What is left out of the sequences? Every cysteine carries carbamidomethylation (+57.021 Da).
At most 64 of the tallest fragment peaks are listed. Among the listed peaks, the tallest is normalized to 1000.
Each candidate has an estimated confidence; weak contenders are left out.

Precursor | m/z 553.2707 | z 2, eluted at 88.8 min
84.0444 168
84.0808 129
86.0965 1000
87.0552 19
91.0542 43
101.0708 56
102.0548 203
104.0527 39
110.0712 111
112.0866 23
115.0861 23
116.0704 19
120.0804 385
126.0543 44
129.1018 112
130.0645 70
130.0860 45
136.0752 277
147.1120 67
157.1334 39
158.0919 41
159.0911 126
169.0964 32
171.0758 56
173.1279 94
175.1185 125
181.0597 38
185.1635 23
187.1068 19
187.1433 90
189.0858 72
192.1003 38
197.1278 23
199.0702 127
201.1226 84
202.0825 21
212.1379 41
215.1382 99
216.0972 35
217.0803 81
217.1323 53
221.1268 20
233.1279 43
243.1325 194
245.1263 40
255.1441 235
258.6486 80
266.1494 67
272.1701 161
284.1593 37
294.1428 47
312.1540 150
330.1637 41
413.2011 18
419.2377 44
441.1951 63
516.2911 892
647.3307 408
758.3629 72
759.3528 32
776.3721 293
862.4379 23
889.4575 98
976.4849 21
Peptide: ESLEMPFPR
Estimated probability: 0.99
Explained intensity: 75% | Species: Mytilus edulis | Residues the ladder does not order: none
Peak identities:
y(1) 175.1185
y(2) 272.1701
y(3) 419.2377
y(4) 516.2911
y(4)²⁺ 258.6486
y(5) 647.3307
y(6) 776.3721
y(7) 889.4575
y(8) 976.4849
b(2) 217.0803
b(3) 330.1637
y(1)-NH3 158.0919
y(2)-NH3 255.1441
y(6)-H2O 758.3629
y(6)-NH3 759.3528
b(2)-H2O 199.0702
b(3)-H2O 312.1540
b(4)-H2O 441.1951
a(1) 102.0548
a(2) 189.0858
internal-SL-CO 173.1279
internal-SL 201.1226
internal-LE-CO 215.1382
internal-PF-CO 217.1323
internal-LE 243.1325
internal-PF 245.1263
imm(E-H2O) 84.0444
imm(L/I) 86.0965
imm(M) 104.0527
imm(R-NH3) 112.0866
imm(F) 120.0804

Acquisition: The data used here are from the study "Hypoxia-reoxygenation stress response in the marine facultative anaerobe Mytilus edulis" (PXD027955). The analysed material came from Mytilus edulis. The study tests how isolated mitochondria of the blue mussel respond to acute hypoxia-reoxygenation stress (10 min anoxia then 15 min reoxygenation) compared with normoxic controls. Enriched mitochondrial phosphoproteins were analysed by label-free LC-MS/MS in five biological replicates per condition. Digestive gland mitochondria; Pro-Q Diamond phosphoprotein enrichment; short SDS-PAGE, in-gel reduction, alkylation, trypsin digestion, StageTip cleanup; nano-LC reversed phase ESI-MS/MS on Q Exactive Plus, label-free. Recorded for this sample: material: digestive gland mitochondria; extract: phosphoprotein enrichment; treatment: normoxic control. Peptides were generated by digestion with trypsin.